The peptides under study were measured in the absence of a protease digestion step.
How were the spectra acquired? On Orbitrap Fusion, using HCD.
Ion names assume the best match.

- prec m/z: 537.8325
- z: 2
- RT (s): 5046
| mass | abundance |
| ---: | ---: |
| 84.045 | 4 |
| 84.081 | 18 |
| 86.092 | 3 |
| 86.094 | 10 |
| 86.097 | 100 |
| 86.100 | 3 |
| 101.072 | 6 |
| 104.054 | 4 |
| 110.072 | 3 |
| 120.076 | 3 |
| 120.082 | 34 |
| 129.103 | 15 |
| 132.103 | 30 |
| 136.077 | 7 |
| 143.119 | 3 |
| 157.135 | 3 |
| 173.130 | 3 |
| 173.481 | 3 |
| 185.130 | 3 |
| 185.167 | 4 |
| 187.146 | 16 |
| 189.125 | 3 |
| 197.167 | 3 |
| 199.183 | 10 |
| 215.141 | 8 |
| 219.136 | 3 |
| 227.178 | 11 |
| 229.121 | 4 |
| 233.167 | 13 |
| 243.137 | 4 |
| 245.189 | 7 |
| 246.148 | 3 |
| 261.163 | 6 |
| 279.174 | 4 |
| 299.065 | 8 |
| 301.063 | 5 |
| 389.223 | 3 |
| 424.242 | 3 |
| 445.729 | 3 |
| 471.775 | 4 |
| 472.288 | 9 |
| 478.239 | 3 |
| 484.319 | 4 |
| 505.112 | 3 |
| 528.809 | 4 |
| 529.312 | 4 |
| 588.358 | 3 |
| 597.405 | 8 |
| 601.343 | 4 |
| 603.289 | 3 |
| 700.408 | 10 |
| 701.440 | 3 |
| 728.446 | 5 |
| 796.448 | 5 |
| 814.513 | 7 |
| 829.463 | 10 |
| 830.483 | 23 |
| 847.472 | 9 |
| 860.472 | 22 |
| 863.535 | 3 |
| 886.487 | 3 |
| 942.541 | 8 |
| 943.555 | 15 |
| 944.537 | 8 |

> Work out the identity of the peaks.
E-H2O immonium = 84.045, K-NH3 immonium = 84.081, L/I immonium = 86.097, Q immonium = 101.072, F immonium = 120.082, y1 = 132.103, internal AL-CO = 157.135, internal AL = 185.130, internal LE-CO = 215.141, y2-H2O = 227.178, a2 = 233.167, internal LE = 243.137, y2 = 245.189, b2 = 261.163, b3 = 389.223, b8++ = 472.288, b5 = 588.358, b6 = 701.440, y7 = 814.513, b7 = 830.483

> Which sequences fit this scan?
FLQKALEIL
How sure: firm